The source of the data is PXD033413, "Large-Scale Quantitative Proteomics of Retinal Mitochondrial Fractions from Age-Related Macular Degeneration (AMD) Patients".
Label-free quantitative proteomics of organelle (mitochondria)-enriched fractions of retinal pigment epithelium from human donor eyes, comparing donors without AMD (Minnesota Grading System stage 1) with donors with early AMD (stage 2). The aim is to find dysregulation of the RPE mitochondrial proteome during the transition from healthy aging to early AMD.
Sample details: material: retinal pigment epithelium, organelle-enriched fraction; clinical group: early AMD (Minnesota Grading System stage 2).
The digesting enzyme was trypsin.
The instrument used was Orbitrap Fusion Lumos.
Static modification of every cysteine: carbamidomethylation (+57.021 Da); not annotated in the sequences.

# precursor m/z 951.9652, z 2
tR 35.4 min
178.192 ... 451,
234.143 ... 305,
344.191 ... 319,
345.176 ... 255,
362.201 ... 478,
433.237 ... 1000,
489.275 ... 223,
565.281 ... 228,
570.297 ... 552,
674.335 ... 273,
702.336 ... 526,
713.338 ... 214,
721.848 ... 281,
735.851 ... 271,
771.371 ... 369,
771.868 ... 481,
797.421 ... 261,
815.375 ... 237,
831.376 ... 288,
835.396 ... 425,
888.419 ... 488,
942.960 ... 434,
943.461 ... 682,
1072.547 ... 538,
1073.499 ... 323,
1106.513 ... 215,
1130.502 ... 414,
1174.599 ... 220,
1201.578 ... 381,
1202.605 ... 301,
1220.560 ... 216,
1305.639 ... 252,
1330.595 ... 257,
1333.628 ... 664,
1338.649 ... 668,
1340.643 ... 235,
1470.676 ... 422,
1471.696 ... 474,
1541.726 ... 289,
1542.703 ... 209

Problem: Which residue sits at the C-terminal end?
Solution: K, lysine.

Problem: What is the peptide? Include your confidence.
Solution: KFSAMHEFQNLHAQSK
Est. probability: 0.99

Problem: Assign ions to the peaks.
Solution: 234.143 = y2; 344.191 = y3-H2O; 345.176 = y3-NH3; 362.201 = y3; 433.237 = y4; 565.281 = b5; 570.297 = y5; 702.336 = b6; 735.851 = b12(2+); 771.371 = b13(2+); 771.868 = b13(2+) 13C; 797.421 = y7; 831.376 = b7; 835.396 = b14(2+); 942.960 = parent-H2O(2+); 943.461 = parent-NH3(2+); 1072.547 = y9; 1106.513 = b9; 1201.578 = y10; 1220.560 = b10; 1305.639 = a11; 1333.628 = b11; 1338.649 = y11; 1470.676 = b12; 1541.726 = b13

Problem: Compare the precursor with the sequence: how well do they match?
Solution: We calculate m/z 951.9676, so the error is -2.5 ppm.

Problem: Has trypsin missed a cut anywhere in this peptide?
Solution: 1, C-terminal to K1.

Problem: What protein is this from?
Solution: Glycogen [starch] synthase, muscle (GYS1, P13807), residues 286 to 301.

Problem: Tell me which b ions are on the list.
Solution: b5, b6, b7, b9, b10, b11, b12, b13 and b14.